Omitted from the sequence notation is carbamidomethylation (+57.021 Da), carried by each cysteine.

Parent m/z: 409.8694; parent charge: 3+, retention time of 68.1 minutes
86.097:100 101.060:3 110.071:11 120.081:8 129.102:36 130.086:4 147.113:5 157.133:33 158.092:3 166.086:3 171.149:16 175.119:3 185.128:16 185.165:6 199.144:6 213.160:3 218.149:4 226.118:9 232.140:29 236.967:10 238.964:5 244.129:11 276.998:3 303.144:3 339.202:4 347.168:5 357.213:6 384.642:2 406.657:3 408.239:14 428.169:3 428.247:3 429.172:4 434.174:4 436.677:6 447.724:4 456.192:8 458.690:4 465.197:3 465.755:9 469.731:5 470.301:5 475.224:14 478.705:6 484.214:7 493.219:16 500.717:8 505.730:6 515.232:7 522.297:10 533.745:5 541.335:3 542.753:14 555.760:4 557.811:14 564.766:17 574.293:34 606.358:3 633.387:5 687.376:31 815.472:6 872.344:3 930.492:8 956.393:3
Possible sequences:
1. VVIPSTPYDAK plus a calcium ion in place of two protons (+37.947 Da), site not determined, probability 0.65
Assignments:
86.097 100 imm L/I
101.060 3 ?
110.071 11 ?
120.081 8 ?
129.102 36 y1-H2O
130.086 4 y1-NH3
147.113 5 y1
157.133 33 ?
158.092 3 ?
166.086 3 ?
171.149 16 a2
175.119 3 ?
185.128 16 ?
185.165 6 ?
199.144 6 b2
213.160 3 ?
218.149 4 y2
226.118 9 ?
232.140 29 ?
236.967 10 ?
238.964 5 ?
244.129 11 ?
276.998 3 ?
303.144 3 ?
339.202 4 ?
347.168 5 ?
357.213 6 ?
384.642 2 ?
406.657 3 ?
408.239 14 ?
428.169 3 ?
428.247 3 ?
429.172 4 ?
434.174 4 ?
436.677 6 ?
447.724 4 ?
456.192 8 ?
458.690 4 y8^2+
465.197 3 ?
465.755 9 ?
469.731 5 ?
470.301 5 ?
475.224 14 ?
478.705 6 ?
484.214 7 ?
493.219 16 ?
500.717 8 ?
505.730 6 ?
515.232 7 y9^2+
522.297 10 ?
533.745 5 ?
541.335 3 ?
542.753 14 ?
555.760 4 y10-H2O^2+
557.811 14 ?
564.766 17 y10^2+
574.293 34 ?
606.358 3 ?
633.387 5 ?
687.376 31 ?
815.472 6 ?
872.344 3 ?
930.492 8 ?
956.393 3 ?

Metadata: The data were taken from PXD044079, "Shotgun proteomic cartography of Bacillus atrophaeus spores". The origin of the sample is Bacillus atrophaeus ATCC 9372. Experimental condition: strain: ATCC 9372; material: spores; extract: SDS-PAGE single band, trypsin digest. Protein digestion was performed with trypsin. The mass spectrometer was Q Exactive HF.